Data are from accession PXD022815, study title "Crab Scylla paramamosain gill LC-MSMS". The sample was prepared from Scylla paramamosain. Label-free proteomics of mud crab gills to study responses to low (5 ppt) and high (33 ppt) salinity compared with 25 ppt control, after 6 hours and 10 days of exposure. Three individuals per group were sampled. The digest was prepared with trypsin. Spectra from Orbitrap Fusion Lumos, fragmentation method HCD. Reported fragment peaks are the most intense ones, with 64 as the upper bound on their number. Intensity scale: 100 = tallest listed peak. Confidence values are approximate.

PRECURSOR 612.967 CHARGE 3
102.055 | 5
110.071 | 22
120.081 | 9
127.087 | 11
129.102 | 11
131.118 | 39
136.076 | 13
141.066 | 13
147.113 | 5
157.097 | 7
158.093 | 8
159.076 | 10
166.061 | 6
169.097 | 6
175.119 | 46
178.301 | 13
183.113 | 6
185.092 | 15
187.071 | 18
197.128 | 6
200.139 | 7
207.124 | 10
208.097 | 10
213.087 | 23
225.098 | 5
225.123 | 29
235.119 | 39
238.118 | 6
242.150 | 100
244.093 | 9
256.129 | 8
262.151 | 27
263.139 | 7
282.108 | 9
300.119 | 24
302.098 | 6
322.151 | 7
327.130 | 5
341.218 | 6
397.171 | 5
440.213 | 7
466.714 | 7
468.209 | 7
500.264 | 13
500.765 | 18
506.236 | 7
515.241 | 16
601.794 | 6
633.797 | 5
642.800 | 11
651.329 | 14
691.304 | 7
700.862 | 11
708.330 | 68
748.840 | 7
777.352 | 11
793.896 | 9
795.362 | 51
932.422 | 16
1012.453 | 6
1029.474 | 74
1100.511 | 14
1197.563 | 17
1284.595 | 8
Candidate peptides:
#1 LQVPDSPAPHSPGYESR - 99%
Modified residues: none | Monoisotopic mass: 1835.8802 Da | Explained intensity: 75% | Cleavages seen: 11 of 16 | From protein: EGF-like domain-containing protein (O3P69_020382, A0AAW0TPR6) | Protein positions: 849-865 | Peptide ends: one end was not made by the enzyme
Peak assignments: 175.119 is y1, 262.151 is y2, 708.330 is y6, 795.362 is y7, 932.422 is y8, 466.714 is y8^2, 1029.474 is y9, 515.241 is y9^2, 1100.511 is y10, 1197.563 is y11, 1284.595 is y12, 642.800 is y12^2, 748.840 is y14^2, 242.150 is b2, 341.218 is b3, 158.093 is y1-NH3, 691.304 is y6-NH3, 777.352 is y7-H2O, 1012.453 is y9-NH3, 506.236 is y9-H2O^2, 633.797 is y12-H2O^2, 225.123 is b2-NH3, 157.097 is SP-CO internal, 169.097 is PA internal, 185.092 is SP internal, 197.128 is VP internal, 207.124 is PH-CO internal, 213.087 is PD internal, 225.098 is HS internal, 235.119 is PH internal, 238.118 is SPA-H2O internal, 256.129 is SPA internal, 282.108 is PDS-H2O internal, 300.119 is PDS internal, 322.151 is PHS internal, 397.171 is PDSP internal, 440.213 is QVPD internal, 468.209 is PDSPA internal, 102.055 is Imm-E, 110.071 is Imm-H, 136.076 is Imm-Y